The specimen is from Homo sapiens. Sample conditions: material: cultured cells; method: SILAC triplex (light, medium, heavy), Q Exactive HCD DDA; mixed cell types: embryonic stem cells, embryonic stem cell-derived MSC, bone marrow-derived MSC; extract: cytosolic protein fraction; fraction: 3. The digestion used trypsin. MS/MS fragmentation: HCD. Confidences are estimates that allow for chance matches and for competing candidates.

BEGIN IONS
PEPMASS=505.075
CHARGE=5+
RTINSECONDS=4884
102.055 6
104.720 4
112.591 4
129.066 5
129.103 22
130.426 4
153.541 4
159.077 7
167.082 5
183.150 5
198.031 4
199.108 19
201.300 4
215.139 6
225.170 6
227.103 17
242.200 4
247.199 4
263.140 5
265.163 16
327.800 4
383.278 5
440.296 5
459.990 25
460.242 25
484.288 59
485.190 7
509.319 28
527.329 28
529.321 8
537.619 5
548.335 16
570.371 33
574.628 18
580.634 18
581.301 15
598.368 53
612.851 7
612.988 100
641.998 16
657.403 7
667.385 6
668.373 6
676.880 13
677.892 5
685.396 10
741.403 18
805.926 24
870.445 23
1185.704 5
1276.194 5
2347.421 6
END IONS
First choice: RILGSASPEEEQEKPILDRPTR
ID confidence: 99%
Other candidates: none close
Mods: none | Formula: C107H181N33O37 | Intensity explained: 74% | Source protein: SUZ RNA-binding domain-containing (SZRD1, Q7Z422) | Residues: 101-122 | Precursor neutral mass: 2520.339 Da | Order taken from the database: R1-L3, P15-D18, R19-R22
Annotated peaks: 529.321 y4 | 265.163 y4++ | 484.288 y8++ | 548.335 y9++ | 612.851 y10++ | 676.880 y11++ | 741.403 y12++ | 805.926 y13++ | 537.619 y13+++ | 870.445 y14++ | 580.634 y14+++ | 612.988 y15+++ | 641.998 y16+++ | 383.278 b3 | 440.296 b4 | 527.329 b5 | 598.368 b6 | 685.396 b7 | 509.319 b5-H2O | 667.385 b7-H2O | 668.373 b7-NH3 | 242.200 a2 | 570.371 a6 | 657.403 a7 | 159.077 int SA | 199.108 int PT | 227.103 int PE | 102.055 Imm-E